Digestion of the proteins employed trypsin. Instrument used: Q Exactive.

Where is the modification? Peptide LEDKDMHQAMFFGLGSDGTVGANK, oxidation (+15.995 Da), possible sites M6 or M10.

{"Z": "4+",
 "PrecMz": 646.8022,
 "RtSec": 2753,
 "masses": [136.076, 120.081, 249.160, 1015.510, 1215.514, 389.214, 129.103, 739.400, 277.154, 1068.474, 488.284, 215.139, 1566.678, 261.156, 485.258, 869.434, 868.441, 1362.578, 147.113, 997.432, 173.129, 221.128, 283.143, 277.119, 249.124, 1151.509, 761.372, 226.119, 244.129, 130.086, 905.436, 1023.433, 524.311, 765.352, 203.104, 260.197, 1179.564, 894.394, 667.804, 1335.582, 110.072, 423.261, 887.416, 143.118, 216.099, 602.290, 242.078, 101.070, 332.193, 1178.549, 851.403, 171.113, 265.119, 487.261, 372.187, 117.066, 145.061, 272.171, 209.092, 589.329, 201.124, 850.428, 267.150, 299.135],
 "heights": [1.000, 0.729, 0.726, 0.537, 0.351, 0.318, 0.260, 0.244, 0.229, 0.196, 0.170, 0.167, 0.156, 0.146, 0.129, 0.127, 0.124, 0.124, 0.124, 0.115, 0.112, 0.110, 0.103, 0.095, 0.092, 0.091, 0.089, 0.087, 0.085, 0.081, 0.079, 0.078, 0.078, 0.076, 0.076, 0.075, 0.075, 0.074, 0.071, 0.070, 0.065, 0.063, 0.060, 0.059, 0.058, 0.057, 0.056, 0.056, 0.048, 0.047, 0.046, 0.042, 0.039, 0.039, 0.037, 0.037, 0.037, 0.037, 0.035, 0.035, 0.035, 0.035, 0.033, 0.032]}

The peptide is LEDKDMHQAM(ox)FFGLGSDGTVGANK; the site is M10. Putting the modification on M10 matches b8 at 997.432 and b9 at 1068.474; putting it on M6 does not.

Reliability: high
Alternatives: LEDKDM(ox)HQAMFFGLGSDGTVGANK (very low)
Fragment ions (best match):
immonium Q	101.070
immonium H	110.072
immonium F	120.081
y1-18	129.103
y1-17	130.086
y1	147.113
a2	215.139
y2-17	244.129
y2	261.156
y3	332.193
y4-17	372.187
y4	389.214
y5	488.284
y6	589.329
y8	761.372
y10-18	887.416
y10	905.436
b8	997.432
b9	1068.474
b10-64	1151.509
b10	1215.514
b11	1362.578
b13	1566.678
Further peaks fit a co-eluting peptide: LYFESQTYLK, charge 2, m/z 646.33; its peaks: y2 260.197, b2 277.154, y3 423.261, y4 524.311, y6 739.400, y7 868.441, y8 1015.510